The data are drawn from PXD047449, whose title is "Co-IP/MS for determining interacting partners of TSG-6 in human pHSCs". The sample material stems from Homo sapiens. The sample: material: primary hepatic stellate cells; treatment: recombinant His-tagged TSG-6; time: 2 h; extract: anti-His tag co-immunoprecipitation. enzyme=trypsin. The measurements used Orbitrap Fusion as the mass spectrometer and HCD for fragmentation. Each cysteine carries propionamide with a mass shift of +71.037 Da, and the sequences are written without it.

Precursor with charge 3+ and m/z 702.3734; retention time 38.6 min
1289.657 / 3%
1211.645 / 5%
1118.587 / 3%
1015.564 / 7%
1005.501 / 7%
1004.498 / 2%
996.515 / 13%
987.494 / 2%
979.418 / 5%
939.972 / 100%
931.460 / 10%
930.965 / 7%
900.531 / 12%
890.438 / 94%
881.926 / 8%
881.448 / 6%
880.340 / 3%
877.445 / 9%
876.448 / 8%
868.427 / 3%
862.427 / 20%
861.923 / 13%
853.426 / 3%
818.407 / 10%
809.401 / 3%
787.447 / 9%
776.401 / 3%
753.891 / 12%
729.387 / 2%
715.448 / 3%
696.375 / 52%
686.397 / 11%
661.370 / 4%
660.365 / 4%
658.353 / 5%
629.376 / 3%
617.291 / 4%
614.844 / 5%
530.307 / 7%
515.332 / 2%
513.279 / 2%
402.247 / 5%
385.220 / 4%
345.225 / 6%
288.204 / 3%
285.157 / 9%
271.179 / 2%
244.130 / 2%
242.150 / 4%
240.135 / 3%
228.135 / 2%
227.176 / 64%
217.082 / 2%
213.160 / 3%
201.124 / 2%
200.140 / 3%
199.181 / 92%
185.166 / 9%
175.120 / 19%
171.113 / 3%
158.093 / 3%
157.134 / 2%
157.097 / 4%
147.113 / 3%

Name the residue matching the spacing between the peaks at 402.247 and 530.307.
The gap is 128.060, which matches glutamine (Q), residue mass 128.059.

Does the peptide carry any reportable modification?
No modification to report.

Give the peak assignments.
175.120 = y1; 288.204 = y2; 402.247 = y3; 530.307 = y4; 629.376 = y5; 686.397 = y6; 787.447 = y7; 900.531 = y8; 1015.564 = y9; 614.844 = y11(2+); 696.375 = y12(2+); 753.891 = y13(2+); 818.407 = y14(2+); 861.923 = y15(2+); 890.438 = y16(2+); 939.972 = y17(2+); 996.515 = y18(2+); 227.176 = b2; 158.093 = y1-17; 271.179 = y2-17; 385.220 = y3-17; 513.279 = y4-17; 1211.645 = y11-17; 809.401 = y14-18(2+); 881.926 = y16-17(2+); 930.965 = y17-18(2+); 931.460 = y17-17(2+); 199.181 = a2; 157.097 = VG internal; 185.166 = LV-28 internal; 200.140 = VQ-28 internal; 213.160 = LV internal; 217.082 = SE internal; 228.135 = VQ internal; 244.130 = VGS internal; 285.157 = GVQ internal; 862.427 = y15(2+)+i

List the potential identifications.
LLVGSEDYGRDLTGVQNLR, firm, 99%

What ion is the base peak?
m/z 939.972 = y17(2+); the last 17 residues (VGSEDYGRDLTGVQNLR), charge 2+.